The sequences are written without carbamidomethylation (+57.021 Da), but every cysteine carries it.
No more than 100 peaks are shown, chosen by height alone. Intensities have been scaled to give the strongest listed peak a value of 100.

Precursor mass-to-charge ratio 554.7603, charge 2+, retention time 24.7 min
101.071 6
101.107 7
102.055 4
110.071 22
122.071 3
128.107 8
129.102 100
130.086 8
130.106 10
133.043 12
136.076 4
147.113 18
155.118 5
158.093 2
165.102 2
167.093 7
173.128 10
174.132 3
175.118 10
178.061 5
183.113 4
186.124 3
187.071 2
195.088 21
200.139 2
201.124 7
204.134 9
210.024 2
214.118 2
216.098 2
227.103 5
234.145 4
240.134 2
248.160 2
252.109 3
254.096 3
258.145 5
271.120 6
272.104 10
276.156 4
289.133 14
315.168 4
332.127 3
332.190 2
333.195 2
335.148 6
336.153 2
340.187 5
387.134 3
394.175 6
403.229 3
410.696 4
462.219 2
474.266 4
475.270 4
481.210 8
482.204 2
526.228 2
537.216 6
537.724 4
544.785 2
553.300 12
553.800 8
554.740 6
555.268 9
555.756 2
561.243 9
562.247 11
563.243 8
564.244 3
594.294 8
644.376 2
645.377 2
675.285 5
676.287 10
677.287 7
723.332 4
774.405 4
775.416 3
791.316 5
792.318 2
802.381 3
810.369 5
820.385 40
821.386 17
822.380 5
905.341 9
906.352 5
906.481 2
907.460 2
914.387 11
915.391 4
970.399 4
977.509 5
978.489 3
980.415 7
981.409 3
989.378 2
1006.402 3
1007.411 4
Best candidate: KCPELSCSK
Confidence: near certain, 99%
Competing matches: none found
Modified residues: only the fixed ones
Matched intensity: 44%
Cleavages seen: 8 of 8
Source protein: Cysteine-rich motor neuron 1 protein (CRIM1, Q9NZV1)
Residues: 566-574
Protein's organism: Homo sapiens
Measured neutral mass: 1107.506 Da
Peak assignments:
mz,ion
147.113,y1
234.145,y2
394.175,y3
481.210,y4
594.294,y5
723.332,y6
820.385,y7
410.696,y7^2
980.415,y8
289.133,b2
129.102,y1-H2O
130.086,y1-NH3
802.381,y7-H2O
271.120,b2-H2O
272.104,b2-NH3
101.107,a1
340.187,internal PEL
387.134,internal CPE
102.055,immonium E
133.043,immonium C(cam)
130.106,y1-H2O isotope
821.386,y7 isotope

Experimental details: Derived from Homo sapiens. Digested with trypsin. The method of fragmentation was HCD.